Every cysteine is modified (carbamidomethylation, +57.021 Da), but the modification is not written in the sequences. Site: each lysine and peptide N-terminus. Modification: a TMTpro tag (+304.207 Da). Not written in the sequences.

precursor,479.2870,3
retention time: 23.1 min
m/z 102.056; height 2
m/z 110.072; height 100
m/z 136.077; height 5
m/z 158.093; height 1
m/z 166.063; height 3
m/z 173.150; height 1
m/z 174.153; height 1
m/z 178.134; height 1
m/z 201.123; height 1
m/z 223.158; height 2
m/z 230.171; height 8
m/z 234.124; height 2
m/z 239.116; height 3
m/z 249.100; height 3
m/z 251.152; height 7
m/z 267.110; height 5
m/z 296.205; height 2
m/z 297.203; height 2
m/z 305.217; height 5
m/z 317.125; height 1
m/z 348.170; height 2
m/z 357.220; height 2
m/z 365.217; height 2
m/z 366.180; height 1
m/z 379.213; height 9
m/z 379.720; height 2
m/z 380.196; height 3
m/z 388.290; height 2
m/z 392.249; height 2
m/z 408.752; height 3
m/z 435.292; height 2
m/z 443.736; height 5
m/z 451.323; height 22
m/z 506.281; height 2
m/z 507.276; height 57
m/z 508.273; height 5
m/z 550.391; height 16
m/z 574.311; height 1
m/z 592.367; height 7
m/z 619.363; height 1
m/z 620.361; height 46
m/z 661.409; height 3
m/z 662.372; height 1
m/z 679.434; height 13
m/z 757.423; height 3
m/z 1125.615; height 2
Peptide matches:
1. SDLHEVK | 99%
Chemical formula: C51[13C]14H108N12[15N]4O19
Theoretical neutral mass: 1434.8328 Da
Intensity explained: 85%
Backbone bonds with an ion: 6 of 6
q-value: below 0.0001
From protein: Mitochondrial Rho GTPase 1 (Rhot1, Q8BG51)
Organism: Mus musculus
Order not fixed by the main ion series: none
Peak assignments: 451.323 [y1], 550.391 [y2], 679.434 [y3], 408.752 [y4++], 392.249 [b1], 507.276 [b2], 620.361 [b3], 757.423 [b4], 379.213 [b4++], 443.736 [b5++], 592.367 [a3], 223.158 [int LH-CO], 239.116 [int HE-CO], 249.100 [int HE-H2O], 251.152 [int LH], 267.110 [int HE], 366.180 [int DLH], 380.196 [int LHE], 102.056 [Imm-E], 110.072 [Imm-H], 305.217 [cleaved tag]

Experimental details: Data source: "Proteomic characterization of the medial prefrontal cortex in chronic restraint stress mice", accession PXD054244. The sample originates from Mus musculus. The sample: material: medial prefrontal cortex. Proteins were subjected to digestion with trypsin. The mass spectrometer used for acquisition was Orbitrap Fusion Lumos.